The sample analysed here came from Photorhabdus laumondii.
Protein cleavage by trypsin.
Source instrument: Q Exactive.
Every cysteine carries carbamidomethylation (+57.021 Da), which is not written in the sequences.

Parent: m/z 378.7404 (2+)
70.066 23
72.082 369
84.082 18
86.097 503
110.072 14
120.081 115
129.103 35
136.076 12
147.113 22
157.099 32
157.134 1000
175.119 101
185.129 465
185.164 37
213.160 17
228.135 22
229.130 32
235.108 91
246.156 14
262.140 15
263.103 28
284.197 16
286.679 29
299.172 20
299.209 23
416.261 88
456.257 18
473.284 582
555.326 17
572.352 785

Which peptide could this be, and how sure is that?
AIVGGLAR [very strong]

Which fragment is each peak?
Imm-V (72.082); Imm-L/I (86.097); internal VG-CO (129.103); internal VG (157.099); a2 (157.134); y1 (175.119); b2 (185.129); internal IV-CO (185.164); internal IV (213.160); internal GGL (228.135); y2-NH3 (229.130); y2 (246.156); b3 (284.197); y6(2+) (286.679); internal GGLA (299.172); y4 (416.261); y5-NH3 (456.257); y5 (473.284); y6-NH3 (555.326); y6 (572.352)